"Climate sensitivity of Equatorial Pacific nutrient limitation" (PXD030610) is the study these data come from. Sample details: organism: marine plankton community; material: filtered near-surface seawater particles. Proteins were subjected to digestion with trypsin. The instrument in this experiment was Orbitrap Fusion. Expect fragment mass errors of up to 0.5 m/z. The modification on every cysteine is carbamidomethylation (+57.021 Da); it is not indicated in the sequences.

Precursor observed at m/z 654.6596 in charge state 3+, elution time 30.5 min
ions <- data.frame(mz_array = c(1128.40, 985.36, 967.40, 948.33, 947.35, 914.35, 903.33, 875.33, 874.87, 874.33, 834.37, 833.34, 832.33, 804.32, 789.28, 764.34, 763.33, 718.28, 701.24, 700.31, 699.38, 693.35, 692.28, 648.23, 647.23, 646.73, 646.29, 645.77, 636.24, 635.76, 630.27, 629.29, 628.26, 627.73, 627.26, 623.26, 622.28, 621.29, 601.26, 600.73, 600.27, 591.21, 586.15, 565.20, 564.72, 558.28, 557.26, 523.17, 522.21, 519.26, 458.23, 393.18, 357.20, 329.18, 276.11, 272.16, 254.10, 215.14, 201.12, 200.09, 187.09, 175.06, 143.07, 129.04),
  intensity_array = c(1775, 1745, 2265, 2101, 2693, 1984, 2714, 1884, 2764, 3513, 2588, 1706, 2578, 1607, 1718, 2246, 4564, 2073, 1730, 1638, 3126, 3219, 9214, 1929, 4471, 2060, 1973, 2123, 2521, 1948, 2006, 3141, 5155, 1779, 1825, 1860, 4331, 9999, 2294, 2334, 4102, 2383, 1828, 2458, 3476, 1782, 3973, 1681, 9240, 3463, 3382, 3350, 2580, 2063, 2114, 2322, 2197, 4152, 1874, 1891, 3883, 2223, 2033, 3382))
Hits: {"LTGLGQKDEADAAAVEAM(ox)R": "very strong"}
Modifications: oxidation on M18
Molecular formula: C80H136N24O31S
Monoisotopic mass: 1960.9524 Da
Error: +2.3 ppm
Share of listed intensity explained: 46%
Bond coverage: 10 of 18
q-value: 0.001
Residues the ladder does not order: L1-T2, G5-D11, A17-M18
Assignments: y1 = 175.06, a2 = 187.09, b2 = 215.14, b3-H2O = 254.10, b3 = 272.16, a4 = 357.20, y3 = 393.18, y4 = 522.21, y4 M+1 = 523.17, b11^2 = 564.72, b12^2 = 600.27, y5 = 621.29, y5 M+1 = 622.28, b13^2 = 635.76, y6 = 692.28, y6 M+1 = 693.35, y7 = 763.33, y7 M+1 = 764.34, y15^2 = 789.28, y8 = 834.37, y17^2 = 874.33, b11 = 1128.40